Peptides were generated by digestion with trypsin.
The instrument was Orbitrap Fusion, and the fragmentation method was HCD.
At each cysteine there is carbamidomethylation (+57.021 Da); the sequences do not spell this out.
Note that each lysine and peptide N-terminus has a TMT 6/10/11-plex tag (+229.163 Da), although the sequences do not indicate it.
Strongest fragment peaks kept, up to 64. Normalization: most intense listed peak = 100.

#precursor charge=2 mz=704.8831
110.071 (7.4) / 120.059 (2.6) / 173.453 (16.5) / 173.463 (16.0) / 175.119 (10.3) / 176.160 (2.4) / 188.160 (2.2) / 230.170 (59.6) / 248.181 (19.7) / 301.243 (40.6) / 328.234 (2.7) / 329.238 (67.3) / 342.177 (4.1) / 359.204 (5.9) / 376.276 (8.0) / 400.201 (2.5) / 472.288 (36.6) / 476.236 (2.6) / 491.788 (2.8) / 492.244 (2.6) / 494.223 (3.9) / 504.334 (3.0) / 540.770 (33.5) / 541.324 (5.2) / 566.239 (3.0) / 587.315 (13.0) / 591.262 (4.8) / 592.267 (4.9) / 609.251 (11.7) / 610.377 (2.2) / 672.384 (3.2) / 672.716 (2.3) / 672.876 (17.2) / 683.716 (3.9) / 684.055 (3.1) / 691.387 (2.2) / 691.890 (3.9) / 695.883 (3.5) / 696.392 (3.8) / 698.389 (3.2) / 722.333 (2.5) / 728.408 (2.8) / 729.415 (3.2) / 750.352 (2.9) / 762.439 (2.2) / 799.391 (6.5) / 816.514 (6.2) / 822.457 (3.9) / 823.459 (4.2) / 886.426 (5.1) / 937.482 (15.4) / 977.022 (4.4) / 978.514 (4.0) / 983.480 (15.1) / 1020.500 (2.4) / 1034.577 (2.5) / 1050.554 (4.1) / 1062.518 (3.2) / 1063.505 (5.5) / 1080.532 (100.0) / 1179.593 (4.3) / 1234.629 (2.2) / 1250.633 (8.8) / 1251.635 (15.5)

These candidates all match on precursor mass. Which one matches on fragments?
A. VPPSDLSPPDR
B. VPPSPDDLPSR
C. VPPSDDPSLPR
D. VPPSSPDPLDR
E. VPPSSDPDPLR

Answer: B
b and y ions matched: 11 for A, 15 for B, 13 for C, 11 for D and 11 for E.

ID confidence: very high
Annotated peaks: 1080.532 is y10; 329.238 is b1; 230.170 is whole tag; 301.243 is a1; 472.288 is y4; 540.770 is y10^2; 937.482 is b7; 983.480 is y9; 587.315 is y5; 609.251 is PPSPDD internal; 175.119 is y1; 799.391 is y7; 359.204 is y3; 1063.505 is y10-17; 886.426 is y8; 342.177 is y3-17; 494.223 is PPSPD internal; 822.457 is b6; 695.883 is parent-18^2; 1062.518 is y10-18; 492.244 is y9^2; 400.201 is y7^2; 610.377 is b4